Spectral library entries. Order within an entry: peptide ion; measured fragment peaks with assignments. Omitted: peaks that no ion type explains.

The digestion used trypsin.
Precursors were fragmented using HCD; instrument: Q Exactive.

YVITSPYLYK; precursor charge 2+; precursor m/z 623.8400
147.113 <43>(y1) 185.092 <20>(internal-SP) 187.144 <37>(internal-IT-CO) 197.128 <13>(internal-IT-H2O) 215.139 <42>(internal-IT) 233.128 <58>(internal-PY-CO) 235.144 <1000>(a2) 261.123 <127>(internal-PY)
263.139 <390>(b2) 310.176 <100>(y2) 348.155 <69>(internal-SPY) 374.207 <124>(internal-PYL) 376.224 <24>(b3) 423.259 <90>(y3) 449.204 <33>(internal-TSPY) 461.239 <58>(internal-SPYL)
537.271 <51>(internal-PYLY) 586.326 <32>(y4) 683.376 <274>(y5) 752.402 <28>(y6-H2O) 770.407 <191>(y6) 871.455 <313>(y7) 967.520 <28>(y8-NH3) 984.539 <422>(y8)
1083.606 <34>(y9)
How sure: 99%

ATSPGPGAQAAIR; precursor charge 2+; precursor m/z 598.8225
155.081 <350>(b2-H2O) 157.097 <75>(internal-SP-CO) 175.119 <164>(y1) 185.092 <95>(internal-SP) 242.113 <240>(b3-H2O) 359.240 <35>(y3) 380.193 <30>(internal-PGPGA) 392.226 <901>(y8++)
420.738 <270>(y9++) 430.275 <135>(y4) 469.263 <1000>(y10++) 503.776 <77>(y11-H2O++) 512.779 <246>(y11++) 558.337 <153>(y5) 629.373 <169>(y6) 686.394 <286>(y7)
783.445 <629>(y8) 840.462 <690>(y9) 937.519 <455>(y10) 1024.556 <117>(y11)
How sure: 99%